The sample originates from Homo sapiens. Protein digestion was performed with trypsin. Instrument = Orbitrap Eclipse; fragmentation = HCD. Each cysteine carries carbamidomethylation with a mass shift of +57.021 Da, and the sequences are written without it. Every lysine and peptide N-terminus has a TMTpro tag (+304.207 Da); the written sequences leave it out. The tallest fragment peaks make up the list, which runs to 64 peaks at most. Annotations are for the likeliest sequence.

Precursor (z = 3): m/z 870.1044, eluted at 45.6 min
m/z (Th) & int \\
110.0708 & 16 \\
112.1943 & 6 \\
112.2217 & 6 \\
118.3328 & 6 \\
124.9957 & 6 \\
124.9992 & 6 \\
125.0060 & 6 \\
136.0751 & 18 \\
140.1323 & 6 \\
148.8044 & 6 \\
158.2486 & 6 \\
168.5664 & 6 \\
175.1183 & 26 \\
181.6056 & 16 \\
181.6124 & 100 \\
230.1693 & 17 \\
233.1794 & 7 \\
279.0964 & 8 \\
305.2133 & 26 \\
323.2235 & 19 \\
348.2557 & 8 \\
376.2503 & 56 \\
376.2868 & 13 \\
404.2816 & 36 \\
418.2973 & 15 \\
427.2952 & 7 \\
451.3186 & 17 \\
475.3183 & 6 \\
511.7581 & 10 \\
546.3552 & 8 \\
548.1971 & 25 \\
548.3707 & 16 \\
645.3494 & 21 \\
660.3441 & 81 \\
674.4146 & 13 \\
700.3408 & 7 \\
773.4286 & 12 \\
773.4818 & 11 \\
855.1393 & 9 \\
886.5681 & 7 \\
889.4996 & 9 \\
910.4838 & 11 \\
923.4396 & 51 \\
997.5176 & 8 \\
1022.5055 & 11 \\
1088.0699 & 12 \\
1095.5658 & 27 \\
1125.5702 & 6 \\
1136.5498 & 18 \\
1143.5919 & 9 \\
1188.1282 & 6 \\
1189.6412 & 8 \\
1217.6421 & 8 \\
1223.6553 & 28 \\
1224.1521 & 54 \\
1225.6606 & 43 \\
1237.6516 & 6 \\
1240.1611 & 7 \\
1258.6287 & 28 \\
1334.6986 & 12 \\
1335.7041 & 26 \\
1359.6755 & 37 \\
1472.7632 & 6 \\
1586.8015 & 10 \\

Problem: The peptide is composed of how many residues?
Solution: Peptide length = 22 residues.

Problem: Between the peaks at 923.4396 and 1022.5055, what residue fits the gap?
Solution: Observed 99.0659, residue mass 99.0684, matched to valine (V).

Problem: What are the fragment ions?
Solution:
y(1) +R: 175.1183
y(6): 660.3441
y(7) +I: 773.4286
y(8) +H: 910.4838
y(11) +GGA: 1095.5658
y(12) +Y: 1258.6287
y(13) +T: 1359.6755
y(14) +I: 1472.7632
y(15) +N: 1586.8015
b(1) +A: 376.2503
b(4) +PGD: 645.3494
b(6) +YD: 923.4396
b(7) +V: 1022.5055
b(8) +N: 1136.5498
a(1): 348.2557
int PGDYD: 548.1971
H immonium: 110.0708
Y immonium: 136.0751
whole tag: 305.2133

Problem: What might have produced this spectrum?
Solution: APGDYDVNITYGGAHIPGSPFR, confident, 99%

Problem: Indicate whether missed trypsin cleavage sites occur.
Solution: Missed sites: 0.

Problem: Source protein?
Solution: Filamin-B (FLNB, O75369), residues 1391 to 1412.

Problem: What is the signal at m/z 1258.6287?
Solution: The peak at m/z 1258.6287 comes from y(12), that is, the last 12 residues (YGGAHIPGSPFR), charge 1+.